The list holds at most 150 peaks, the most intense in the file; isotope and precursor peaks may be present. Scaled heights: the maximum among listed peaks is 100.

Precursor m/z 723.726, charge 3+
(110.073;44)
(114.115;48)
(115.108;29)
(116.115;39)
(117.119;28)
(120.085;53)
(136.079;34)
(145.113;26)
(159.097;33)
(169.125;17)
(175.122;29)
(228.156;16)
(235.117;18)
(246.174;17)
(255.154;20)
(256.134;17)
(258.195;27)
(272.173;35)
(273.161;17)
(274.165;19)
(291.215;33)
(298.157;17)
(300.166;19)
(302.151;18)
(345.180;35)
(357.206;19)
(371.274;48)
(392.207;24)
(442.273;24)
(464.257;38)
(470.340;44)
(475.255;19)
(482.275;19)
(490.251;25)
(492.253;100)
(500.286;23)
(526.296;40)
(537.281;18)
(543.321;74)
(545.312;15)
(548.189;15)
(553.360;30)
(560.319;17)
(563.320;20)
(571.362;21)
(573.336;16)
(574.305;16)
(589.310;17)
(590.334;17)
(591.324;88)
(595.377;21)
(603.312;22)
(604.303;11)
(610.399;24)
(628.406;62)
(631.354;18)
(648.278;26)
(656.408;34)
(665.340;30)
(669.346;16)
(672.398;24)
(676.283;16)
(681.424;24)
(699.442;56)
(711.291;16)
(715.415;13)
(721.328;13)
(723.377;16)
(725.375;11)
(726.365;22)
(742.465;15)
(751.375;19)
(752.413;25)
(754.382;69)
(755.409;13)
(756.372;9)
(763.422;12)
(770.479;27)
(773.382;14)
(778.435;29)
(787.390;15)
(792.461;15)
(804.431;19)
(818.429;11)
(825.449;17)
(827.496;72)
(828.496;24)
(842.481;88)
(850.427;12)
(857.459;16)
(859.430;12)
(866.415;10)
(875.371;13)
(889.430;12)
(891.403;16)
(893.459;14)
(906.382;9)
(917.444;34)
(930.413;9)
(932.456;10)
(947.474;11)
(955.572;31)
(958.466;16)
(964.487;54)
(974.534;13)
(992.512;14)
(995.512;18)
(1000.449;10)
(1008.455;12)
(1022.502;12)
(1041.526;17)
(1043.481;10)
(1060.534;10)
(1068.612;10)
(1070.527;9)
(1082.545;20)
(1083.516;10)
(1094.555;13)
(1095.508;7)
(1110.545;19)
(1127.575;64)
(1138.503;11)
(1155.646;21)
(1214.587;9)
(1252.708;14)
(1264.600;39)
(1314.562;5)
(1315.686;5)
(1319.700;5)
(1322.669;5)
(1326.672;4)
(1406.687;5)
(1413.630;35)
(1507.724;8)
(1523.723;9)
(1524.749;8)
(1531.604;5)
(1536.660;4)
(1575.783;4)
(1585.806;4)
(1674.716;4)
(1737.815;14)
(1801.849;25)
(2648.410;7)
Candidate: [+144.1021]-AEFVYYPSLIWIPTGLR
Match confidence: high, 99%
Molecular formula: C104[13C]3H157N22[15N]O25
Backbone bonds with an ion: 9 of 16
From protein: NAD(P)/FAD-dependent oxidoreductase (DN052_06865, A0A2W1KJS3)
Location: 36-52
Observed mass: 2168.156 Da
Order not fixed by the main ion series: A1-E2, P7-L9, P13-R17
Explained peaks: 114.115 is reporter ion, 115.108 is reporter ion, 116.115 is reporter ion, 117.119 is reporter ion, 345.180 is b2, 464.257 is a3, 492.253 is b3, 500.286 is SLIW internal, 526.296 is y5-NH3, 543.321 is y5, 591.324 is b4, 656.408 is y6, 754.382 is b5, 825.449 is y7-NH3, 842.481 is y7, 917.444 is b6, 955.572 is y8, 1083.516 is b8-H2O

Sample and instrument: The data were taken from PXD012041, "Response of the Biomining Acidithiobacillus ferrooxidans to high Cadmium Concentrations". Source organism: Acidithiobacillus ferrooxidans ATCC 53993. Experimental condition: strain: ATCC 53993; material: cells; itraq mix: control (114), adapted to 100 mM CdSO4 (115), 60 min shock in 75 mM CdSO4 (116). Digest: trypsin. Instrument used: TripleTOF 5600.